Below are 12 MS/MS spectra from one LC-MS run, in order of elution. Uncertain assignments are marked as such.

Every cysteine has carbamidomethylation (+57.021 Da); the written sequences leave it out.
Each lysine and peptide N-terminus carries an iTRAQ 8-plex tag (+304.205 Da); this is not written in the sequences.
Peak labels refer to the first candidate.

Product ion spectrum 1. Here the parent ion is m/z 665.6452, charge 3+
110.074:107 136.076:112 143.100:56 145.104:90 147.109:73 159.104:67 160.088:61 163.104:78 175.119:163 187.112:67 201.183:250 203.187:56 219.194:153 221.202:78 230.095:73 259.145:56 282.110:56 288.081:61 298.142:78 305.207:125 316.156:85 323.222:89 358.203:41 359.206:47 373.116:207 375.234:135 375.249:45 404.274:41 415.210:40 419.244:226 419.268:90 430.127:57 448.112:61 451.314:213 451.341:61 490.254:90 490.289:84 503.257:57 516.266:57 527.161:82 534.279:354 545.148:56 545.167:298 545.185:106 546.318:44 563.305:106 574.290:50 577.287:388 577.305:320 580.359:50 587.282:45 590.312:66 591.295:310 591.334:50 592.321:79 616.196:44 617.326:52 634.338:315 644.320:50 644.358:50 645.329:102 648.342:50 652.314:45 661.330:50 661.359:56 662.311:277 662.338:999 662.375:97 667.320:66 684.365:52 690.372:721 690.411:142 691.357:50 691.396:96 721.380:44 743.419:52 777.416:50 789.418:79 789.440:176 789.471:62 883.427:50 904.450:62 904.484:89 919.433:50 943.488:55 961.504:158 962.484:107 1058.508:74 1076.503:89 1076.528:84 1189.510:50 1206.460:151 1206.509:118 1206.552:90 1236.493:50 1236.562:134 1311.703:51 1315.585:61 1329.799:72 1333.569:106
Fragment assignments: 175.12 [y1+ +R], 375.23 [y3+ +VT], 490.25 [y4+ +D], 577.29 [y5+ +S], 690.37 [y6+ +L], 789.44 [y7+ +V], 904.48 [y8+ +D], 961.50 [y9+ +G], 1076.53 [y10+ +D], 1236.56 [y11+ +C], 534.28 [b2+ +NN[+0.9840]], 591.30 [b3+ +G], 662.34 [b4+ +A], 919.43 [b6+ +PC], 1206.51 [b9+ +DGD], 259.15 [y2-NH3+], 358.20 [y3-NH3+], 943.49 [y9-H2O+], 1058.51 [y10-H2O+], 1315.59 [y12-H2O+], 516.27 [b2-H2O+], 644.32 [b4-H2O+], 563.31 [a3+], 288.08 [internal DGD], 373.12 [internal PCD], 448.11 [internal CDGD], 545.17 [internal PCDGD]
Peptide: NN[+0.9840]GAPCDGDVLSDVTR (0.90) / N[+0.9840]NGAPCDGDVLSDVTR (0.10)
Modifications: deamidation on N2
Mass error: -9.0 ppm
Cleavages seen: 13 of 15

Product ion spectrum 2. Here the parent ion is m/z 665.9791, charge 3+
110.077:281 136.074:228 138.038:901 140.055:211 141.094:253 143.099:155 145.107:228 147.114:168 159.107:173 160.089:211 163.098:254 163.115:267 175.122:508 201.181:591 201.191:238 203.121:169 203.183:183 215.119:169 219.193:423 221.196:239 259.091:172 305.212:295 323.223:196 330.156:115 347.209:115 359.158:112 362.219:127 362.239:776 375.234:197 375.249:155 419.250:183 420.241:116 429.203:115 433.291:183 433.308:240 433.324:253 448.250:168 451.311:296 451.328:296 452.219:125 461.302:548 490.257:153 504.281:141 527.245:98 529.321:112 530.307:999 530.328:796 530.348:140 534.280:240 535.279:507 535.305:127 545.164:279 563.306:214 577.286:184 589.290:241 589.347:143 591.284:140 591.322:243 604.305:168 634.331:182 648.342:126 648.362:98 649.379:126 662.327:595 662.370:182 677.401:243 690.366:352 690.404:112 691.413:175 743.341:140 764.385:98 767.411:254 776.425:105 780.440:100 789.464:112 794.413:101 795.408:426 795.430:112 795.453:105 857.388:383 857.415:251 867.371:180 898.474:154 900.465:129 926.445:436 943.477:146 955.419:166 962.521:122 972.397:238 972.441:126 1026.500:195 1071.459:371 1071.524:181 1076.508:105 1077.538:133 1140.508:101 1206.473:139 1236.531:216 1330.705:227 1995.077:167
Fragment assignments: 375.23 [y3+ +VTR], 490.26 [y4+ +D], 577.29 [y5+ +S], 690.37 [y6+ +L], 1076.51 [y10+], 1236.53 [y11+ +C], 419.25 [b1+ +N], 534.28 [b2+ +N[+0.9840]], 662.33 [b4+ +GA], 1206.47 [b9+], 943.48 [y9-H2O+], 563.31 [a3+], 535.28 [b2+ iso1]
Peptide: NN[+0.9840]GAPCDGDVLSDVTR selected as M+1 (0.60)

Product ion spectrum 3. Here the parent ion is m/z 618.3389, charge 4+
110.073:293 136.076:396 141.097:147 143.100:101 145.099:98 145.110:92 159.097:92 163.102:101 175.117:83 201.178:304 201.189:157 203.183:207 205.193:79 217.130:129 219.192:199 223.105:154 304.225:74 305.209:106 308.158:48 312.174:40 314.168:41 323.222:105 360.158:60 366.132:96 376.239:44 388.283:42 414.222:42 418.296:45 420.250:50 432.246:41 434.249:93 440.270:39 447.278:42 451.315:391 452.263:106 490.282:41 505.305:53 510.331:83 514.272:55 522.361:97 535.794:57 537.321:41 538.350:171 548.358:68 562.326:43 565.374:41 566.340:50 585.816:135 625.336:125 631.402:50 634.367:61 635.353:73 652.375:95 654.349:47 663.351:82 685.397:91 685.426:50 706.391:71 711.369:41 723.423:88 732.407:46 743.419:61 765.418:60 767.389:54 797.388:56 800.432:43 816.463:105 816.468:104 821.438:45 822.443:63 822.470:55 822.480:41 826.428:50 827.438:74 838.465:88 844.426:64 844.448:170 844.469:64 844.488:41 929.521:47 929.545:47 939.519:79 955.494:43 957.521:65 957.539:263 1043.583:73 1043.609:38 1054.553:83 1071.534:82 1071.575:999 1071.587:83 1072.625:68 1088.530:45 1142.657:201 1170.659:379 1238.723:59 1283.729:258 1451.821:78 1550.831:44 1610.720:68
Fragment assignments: 451.32 [y1+ +K], 538.35 [y2+ +S], 723.42 [y4+ +AN], 838.47 [y5+ +D], 743.42 [b4+], 844.45 [b5+ +T], 957.54 [b6+ +L], 1071.59 [b7+ +N], 1170.66 [b8+ +V], 1283.73 [b9+ +L], 706.39 [y4-NH3+], 821.44 [y5-NH3+], 1071.53 [y7-NH3+], 827.44 [b5-NH3+], 414.22 [b5-NH3++], 939.52 [b6-H2O+], 1054.55 [b7-NH3+], 1451.82 [b11-H2O+], 816.46 [a5+], 929.55 [a6+], 1043.58 [a7+], 1142.66 [a8+], 366.13 [internal SYD], 136.08 [imm Y]
Peptide: RN[-17.0265]GQTLNVLVSYDANSK (0.45) / RNGQ[-17.0265]TLNVLVSYDANSK (0.25)

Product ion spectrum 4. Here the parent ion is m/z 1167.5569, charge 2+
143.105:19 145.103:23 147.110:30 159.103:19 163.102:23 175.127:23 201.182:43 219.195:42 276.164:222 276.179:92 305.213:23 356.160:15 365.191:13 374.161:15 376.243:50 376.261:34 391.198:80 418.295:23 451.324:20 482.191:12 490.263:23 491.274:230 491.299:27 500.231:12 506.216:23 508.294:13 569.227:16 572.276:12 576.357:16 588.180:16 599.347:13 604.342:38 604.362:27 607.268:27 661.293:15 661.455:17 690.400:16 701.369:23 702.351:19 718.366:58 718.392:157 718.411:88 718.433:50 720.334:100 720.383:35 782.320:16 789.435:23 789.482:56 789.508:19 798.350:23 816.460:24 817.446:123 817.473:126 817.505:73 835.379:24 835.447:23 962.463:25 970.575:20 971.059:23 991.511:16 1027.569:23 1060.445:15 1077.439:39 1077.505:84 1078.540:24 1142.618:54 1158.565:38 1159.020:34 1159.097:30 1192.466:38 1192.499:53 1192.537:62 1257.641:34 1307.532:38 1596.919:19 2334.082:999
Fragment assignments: 276.16 [y2+ +TR], 391.20 [y3+ +D], 506.22 [y4+ +D], 607.27 [y5+ +T], 835.38 [y7+ +N[+0.9840]I], 1192.50 [y10+ +DNQ], 1307.53 [y11+ +D], 376.24 [b1+ +A], 491.27 [b2+ +D], 604.36 [b3+ +L], 718.41 [b4+ +N], 817.47 [b5+ +V], 1142.62 [b8+ +PLD], 1257.64 [b9+ +D], 374.16 [y3-NH3+], 702.35 [y6-H2O+], 1060.45 [y9-NH3+], 701.37 [b4-NH3+], 576.36 [a3+], 1158.57 [prec-H2O++], 305.21 [tag ion]
Peptide: ADLNVPLDDNQN[+0.9840]ITDDTR (0.65) / ADLNVPLDDN[+0.9840]QNITDDTR (0.20)

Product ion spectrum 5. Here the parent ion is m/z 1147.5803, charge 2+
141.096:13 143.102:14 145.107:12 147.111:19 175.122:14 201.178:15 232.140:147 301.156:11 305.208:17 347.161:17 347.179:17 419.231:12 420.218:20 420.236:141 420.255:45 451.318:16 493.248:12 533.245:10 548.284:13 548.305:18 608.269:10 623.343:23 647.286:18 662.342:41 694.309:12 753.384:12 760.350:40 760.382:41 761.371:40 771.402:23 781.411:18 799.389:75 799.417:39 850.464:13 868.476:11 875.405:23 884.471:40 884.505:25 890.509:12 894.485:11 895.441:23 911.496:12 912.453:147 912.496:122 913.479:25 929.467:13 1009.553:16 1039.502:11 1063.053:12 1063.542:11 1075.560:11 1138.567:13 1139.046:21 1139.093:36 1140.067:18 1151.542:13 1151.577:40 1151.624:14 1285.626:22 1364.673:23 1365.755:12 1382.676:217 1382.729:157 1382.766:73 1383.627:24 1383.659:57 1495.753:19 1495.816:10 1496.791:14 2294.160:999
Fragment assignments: 175.12 [y1+ +R], 232.14 [y2+ +G], 347.16 [y3+ +N[+0.9840]], 533.25 [y4+ +W], 647.29 [y5+ +N], 760.38 [y6+ +L], 875.41 [y7+ +D], 1382.73 [y12+], 1495.82 [y13+ +L], 420.24 [b1+ +N[+0.9840]], 548.31 [b2+ +Q], 662.34 [b3+ +N], 799.39 [b4+ +H], 912.50 [b5+ +L], 1009.55 [b6+ +P], 1364.67 [y12-H2O+], 929.47 [y16-NH3++], 894.49 [b5-H2O+], 895.44 [b5-NH3+], 1139.09 [prec-NH3++], 623.34 [internal PPTLVD]
Peptide: N[+0.9840]QNHLPPTLVDLNWN[+0.9840]GR (0.98)
Modifications: deamidation on N1 and deamidation on N15
Mass error: -13.0 ppm
Cleavages seen: 13 of 16

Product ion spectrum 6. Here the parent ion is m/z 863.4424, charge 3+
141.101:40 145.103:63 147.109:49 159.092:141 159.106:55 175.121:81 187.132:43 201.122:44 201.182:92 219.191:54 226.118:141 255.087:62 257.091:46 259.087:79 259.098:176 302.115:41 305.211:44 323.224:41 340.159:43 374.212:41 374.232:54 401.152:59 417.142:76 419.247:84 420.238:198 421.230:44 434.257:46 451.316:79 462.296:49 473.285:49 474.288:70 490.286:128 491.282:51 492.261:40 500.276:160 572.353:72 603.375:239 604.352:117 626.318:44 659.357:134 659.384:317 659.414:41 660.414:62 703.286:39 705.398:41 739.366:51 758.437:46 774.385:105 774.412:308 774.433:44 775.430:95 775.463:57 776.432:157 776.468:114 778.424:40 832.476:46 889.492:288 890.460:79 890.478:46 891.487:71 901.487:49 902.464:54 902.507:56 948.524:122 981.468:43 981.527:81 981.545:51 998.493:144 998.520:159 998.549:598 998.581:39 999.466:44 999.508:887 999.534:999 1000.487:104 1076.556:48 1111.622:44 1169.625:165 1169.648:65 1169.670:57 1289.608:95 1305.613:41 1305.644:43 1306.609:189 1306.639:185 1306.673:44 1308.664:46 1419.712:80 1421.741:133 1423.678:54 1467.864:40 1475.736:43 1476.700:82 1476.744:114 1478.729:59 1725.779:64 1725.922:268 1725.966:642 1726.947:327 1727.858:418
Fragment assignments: 175.12 [y1+ +R], 374.21 [y3+ +QA], 473.29 [y4+ +V], 572.35 [y5+ +V], 659.38 [y6+ +S], 774.41 [y7+ +N[+0.9840]], 902.46 [y8+ +Q], 999.53 [y9+ +P], 1169.63 [y11+ +GI], 420.24 [b1+ +N[+0.9840]], 491.28 [b2+ +A], 604.35 [b3+ +I], 705.40 [b4+ +T], 776.43 [b5+ +A], 890.48 [b6+ +N], 1076.56 [b7+ +W], 1306.61 [b9+ +DD], 1419.71 [b10+ +I], 1476.74 [b11+ +G], 981.53 [y9-H2O+], 758.44 [b5-H2O+], 1289.61 [b9-NH3+], 417.14 [internal WDD], 159.09 [imm W], 305.21 [tag ion]
Peptide: N[+0.9840]AITANWDDIGIPQN[+0.9840]SVVQAR (0.60) / NAITANWDDIGIPQN[+0.9840]SVVQAR selected as M+1 (0.25) / NAITAN[+0.9840]WDDIGIPQN[+0.9840]SVVQAR (0.05)

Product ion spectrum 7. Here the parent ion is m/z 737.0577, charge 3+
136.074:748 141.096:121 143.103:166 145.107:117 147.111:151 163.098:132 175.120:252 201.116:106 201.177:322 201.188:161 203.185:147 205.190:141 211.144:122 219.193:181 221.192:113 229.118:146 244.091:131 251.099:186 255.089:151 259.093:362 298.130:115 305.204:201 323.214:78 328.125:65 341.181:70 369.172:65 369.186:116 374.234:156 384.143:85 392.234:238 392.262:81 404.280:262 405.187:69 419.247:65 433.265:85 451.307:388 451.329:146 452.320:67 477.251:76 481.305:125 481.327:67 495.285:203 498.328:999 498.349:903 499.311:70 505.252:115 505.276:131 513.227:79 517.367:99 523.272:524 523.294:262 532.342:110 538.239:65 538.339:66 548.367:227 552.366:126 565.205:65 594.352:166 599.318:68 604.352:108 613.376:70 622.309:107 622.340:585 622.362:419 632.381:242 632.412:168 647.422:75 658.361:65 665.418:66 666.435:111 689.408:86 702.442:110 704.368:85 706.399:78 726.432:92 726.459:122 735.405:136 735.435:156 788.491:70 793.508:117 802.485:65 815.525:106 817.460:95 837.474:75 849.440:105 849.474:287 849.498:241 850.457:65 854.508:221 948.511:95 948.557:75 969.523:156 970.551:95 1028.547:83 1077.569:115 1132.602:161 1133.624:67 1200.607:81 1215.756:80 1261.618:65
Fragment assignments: 175.12 [y1+ +R], 498.35 [y4+ +PLL], 613.38 [y5+ +D], 726.46 [y6+ +L], 854.51 [y7+ +Q], 969.52 [y8+ +N[+0.9840]], 1132.60 [y9+ +Y], 1261.62 [y10+ +E], 523.29 [b2+ +SM], 622.36 [b3+ +V], 735.44 [b4+ +I], 849.47 [b5+ +N], 948.56 [b6+ +V], 481.31 [y4-NH3+], 837.47 [y7-NH3+], 419.25 [y7-NH3++], 622.31 [y10-H2O++], 505.28 [b2-H2O+], 604.35 [b3-H2O+], 495.29 [a2+], 594.35 [a3+], 136.07 [imm Y]
Peptide: SMVINVEYN[+0.9840]QLDPLLR (0.95)
Modifications: deamidation on N9
Mass error: -11.5 ppm
Cleavages seen: 12 of 15

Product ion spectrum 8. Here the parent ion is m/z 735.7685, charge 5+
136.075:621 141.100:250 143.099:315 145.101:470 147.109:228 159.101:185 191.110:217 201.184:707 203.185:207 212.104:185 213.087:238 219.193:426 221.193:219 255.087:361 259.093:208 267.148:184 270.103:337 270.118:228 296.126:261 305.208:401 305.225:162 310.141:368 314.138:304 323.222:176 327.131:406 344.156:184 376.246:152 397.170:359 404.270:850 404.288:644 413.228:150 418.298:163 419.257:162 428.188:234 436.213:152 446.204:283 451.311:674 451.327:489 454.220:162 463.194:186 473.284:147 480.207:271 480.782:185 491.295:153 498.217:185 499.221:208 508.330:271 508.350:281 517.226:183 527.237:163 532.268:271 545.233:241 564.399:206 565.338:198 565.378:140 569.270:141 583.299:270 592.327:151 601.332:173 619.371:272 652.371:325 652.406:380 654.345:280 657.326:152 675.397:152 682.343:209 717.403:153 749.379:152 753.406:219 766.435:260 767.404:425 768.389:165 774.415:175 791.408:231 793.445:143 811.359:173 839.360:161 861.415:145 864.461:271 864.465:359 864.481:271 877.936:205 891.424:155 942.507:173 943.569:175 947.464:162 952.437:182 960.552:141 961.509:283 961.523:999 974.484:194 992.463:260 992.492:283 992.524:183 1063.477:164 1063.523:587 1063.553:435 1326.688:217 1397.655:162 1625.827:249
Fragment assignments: 451.31 [y1+ +K], 508.33 [y2+ +G], 652.41 [y4+ +SG], 864.48 [y6+ +PN[+0.9840]], 961.52 [y7+ +P], 404.29 [b1+ +V], 619.37 [b3+ +SQ], 791.41 [b5+ +N[+0.9840]G], 992.49 [b7+ +SN], 1063.52 [b8+ +A], 861.42 [b6-NH3+], 974.48 [b7-H2O+]
Peptide: VSQN[+0.9840]GSNAPGDGFAFFIAPTDTTIPPN[+0.9840]SGGK (0.70) / VSQN[+0.9840]GSNAPGDGFAFFIAPTDTTIPPNSGGK selected as M+1 (0.10)

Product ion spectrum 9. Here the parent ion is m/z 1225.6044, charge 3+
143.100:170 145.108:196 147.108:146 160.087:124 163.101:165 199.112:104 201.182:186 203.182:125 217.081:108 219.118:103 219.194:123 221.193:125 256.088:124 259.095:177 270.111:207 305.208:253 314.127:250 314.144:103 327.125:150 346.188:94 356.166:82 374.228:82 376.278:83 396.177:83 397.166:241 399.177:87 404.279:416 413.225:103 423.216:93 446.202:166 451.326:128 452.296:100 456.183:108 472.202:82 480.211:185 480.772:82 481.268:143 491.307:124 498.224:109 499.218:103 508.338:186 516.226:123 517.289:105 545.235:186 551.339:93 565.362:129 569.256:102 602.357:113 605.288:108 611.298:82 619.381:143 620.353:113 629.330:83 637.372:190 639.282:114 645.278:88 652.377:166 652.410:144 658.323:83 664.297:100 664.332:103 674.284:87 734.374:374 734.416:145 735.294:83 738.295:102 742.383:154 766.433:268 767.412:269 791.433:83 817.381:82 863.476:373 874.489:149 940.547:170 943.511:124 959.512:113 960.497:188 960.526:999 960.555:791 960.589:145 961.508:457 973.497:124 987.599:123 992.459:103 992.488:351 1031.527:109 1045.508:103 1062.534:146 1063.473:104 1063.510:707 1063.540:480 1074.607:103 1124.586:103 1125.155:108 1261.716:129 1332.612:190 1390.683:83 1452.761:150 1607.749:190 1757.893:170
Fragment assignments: 451.33 [y1+ +K], 508.34 [y2+ +G], 565.36 [y3+ +G], 766.43 [y5+ +NS], 863.48 [y6+ +P], 960.56 [y7+ +P], 480.77 [y7++], 960.53 [y16++], 404.28 [b1+ +V], 491.31 [b2+ +S], 619.38 [b3+ +Q], 791.43 [b5+ +N[+0.9840]G], 992.49 [b7+ +SN], 1063.54 [b8+ +A], 1332.61 [b11+ +PGD], 1607.75 [b14+ +GFA], 943.51 [y7-NH3+], 1045.51 [b8-H2O+], 516.23 [internal PTDTT], 545.24 [internal PGDGFA]
Peptide: VSQN[+0.9840]GSNAPGDGFAFFIAPTDTTIPPNSGGK selected as M+1 (0.65) / VSQN[+0.9840]GSNAPGDGFAFFIAPTDTTIPPN[+0.9840]SGGK (0.10) / VSQ[+0.9840]NGSNAPGDGFAFFIAPTDTTIPPN[+0.9840]SGGK (0.05)

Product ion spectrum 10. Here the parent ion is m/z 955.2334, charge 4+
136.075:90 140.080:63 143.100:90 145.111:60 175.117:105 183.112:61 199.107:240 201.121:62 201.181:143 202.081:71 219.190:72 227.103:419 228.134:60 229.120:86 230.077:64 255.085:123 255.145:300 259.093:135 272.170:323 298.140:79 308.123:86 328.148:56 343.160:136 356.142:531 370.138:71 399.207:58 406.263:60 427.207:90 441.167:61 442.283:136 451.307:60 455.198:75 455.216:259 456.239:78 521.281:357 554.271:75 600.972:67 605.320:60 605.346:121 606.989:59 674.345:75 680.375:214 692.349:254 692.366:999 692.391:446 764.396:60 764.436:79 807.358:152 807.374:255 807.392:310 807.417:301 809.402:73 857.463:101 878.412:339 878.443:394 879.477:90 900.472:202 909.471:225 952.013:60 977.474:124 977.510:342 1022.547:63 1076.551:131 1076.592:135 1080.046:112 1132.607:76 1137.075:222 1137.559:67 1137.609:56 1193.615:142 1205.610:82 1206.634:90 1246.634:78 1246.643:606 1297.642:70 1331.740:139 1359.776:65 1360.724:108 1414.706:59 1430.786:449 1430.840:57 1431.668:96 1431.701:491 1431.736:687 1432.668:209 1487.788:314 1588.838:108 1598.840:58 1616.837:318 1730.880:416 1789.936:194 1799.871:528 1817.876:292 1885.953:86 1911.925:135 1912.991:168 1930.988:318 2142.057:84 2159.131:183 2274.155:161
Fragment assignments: 175.12 [y1+ +R], 272.17 [y2+ +P], 442.28 [y4+ +GL], 605.35 [y5+ +Y], 692.37 [y6+ +S], 807.39 [y7+ +N[+0.9840]], 878.44 [y8+ +A], 977.51 [y9+ +V], 1076.59 [y10+ +V], 1205.61 [y11+ +E], 1431.70 [y13+ +PE], 406.26 [b1+ +T], 521.28 [b2+ +D], 1132.61 [b8+], 1246.64 [b9+ +N], 1359.78 [b10+ +L], 680.38 [b10++], 1430.79 [b11+ +A], 1487.79 [b12+ +G], 1616.84 [b13+ +E], 1730.88 [b14+ +N], 909.47 [b15++ +S], 1930.99 [b16+ +I], 1022.55 [b17++ +I], 2159.13 [b18+ +D], 1080.05 [b18++], 1137.08 [b19++ +N], 1193.62 [b20++ +L], 255.15 [y2-NH3+], 674.35 [y6-H2O+], 1414.71 [y13-NH3+], 764.40 [y14-NH3++], 878.41 [y16-H2O++], 1598.84 [b13-H2O+], 1799.87 [b15-H2O+], 900.47 [b15-H2O++], 1912.99 [b16-H2O+], 2142.06 [b18-NH3+], 1297.64 [b22-H2O++], 1331.74 [a10+], 1588.84 [a13+], 183.11 [internal SI-H2O], 199.11 [internal PE-CO], 201.12 [internal SI], 202.08 [internal NS], 227.10 [internal PE], 228.13 [internal NL], 230.08 [internal DN], 308.12 [internal SYG], 343.16 [internal IDN], 356.14 [internal PEE], 456.24 [internal IIDN], 136.08 [imm Y]
Peptide: TDSRPSIANLAGENSIIDNLPEEVVAN[+0.9840]SYGLPR selected as M+1 (0.90)
Modifications: deamidation on N27
Cleavages seen: 25 of 32

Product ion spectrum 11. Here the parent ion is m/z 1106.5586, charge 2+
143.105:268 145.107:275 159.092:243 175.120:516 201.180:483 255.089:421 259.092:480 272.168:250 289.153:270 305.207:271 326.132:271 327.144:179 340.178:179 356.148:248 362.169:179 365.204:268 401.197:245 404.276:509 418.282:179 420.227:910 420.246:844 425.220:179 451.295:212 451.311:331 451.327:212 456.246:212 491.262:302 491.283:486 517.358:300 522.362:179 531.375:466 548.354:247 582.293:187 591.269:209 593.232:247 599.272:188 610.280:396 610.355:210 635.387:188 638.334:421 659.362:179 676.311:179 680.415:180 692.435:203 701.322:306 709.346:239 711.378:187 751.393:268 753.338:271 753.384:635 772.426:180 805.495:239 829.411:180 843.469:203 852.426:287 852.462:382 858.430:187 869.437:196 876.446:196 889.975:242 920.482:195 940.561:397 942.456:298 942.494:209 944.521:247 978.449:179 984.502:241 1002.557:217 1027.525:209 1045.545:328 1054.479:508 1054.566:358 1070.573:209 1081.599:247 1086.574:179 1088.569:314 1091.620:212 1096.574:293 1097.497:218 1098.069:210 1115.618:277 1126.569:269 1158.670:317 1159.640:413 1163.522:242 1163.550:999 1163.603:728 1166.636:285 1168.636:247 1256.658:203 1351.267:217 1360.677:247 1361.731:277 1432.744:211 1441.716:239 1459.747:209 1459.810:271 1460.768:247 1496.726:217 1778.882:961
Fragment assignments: 175.12 [y1+ +R], 772.43 [y6+], 843.47 [y7+ +A], 944.52 [y8+ +T], 1045.55 [y9+ +T], 1158.67 [y10+ +L], 1459.75 [y13+ +VSD], 420.25 [b1+ +D], 491.28 [b2+ +A], 638.33 [b3+ +F], 753.38 [b4+ +N[+0.9840]], 852.43 [b5+ +V], 1054.48 [b7+ +SD], 1256.66 [y11-NH3+], 610.36 [a3+], 1098.07 [prec-NH3++]
Peptide: DAFN[+0.9840]VSDLTTALIQENR (0.35) / DAFNVSDLTTALIQEN[+0.9840]R (0.20)

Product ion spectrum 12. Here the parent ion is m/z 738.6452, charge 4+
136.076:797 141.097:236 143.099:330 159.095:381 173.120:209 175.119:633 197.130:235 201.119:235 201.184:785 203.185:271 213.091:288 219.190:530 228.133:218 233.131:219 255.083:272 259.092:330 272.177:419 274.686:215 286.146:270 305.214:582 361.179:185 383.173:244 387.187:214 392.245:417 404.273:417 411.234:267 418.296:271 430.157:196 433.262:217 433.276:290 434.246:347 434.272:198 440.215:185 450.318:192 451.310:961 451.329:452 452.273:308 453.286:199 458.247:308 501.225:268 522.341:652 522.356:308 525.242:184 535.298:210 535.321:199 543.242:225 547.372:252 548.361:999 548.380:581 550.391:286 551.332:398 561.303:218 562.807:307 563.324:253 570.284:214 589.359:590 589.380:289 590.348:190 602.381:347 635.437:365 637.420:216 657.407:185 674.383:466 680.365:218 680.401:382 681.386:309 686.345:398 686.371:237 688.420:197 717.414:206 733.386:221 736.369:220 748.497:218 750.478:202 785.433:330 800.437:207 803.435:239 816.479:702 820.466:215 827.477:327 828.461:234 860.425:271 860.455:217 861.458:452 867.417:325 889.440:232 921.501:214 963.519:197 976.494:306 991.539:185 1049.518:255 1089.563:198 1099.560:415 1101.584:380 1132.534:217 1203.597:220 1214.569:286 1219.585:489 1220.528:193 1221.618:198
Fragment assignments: 175.12 [y1+ +R], 272.18 [y2+ +P], 458.25 [y3+ +W], 686.37 [y5+ +EV], 785.43 [y6+ +V], 1099.56 [y9+ +GQE], 1214.57 [y10+ +N[+0.9840]], 433.28 [b1+ +Q], 589.36 [b3+ +VG], 688.42 [b4+ +V], 816.48 [b5+ +Q], 305.21 [tag ion]
Peptide: QVGVQVADPVVQVLN[+0.9840]GQEVEVWPR selected as M+1 (0.80)

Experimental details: The sample was obtained from Arachis hypogaea. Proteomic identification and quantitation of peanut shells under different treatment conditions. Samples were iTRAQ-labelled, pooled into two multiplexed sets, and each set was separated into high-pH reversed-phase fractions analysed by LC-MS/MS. Experimental condition: run type: fraction series; material: shell; extract: high-pH reversed-phase peptide fraction; itraq channels: mixed treatment conditions. The protease here was trypsin. Spectra were acquired on TripleTOF 5600.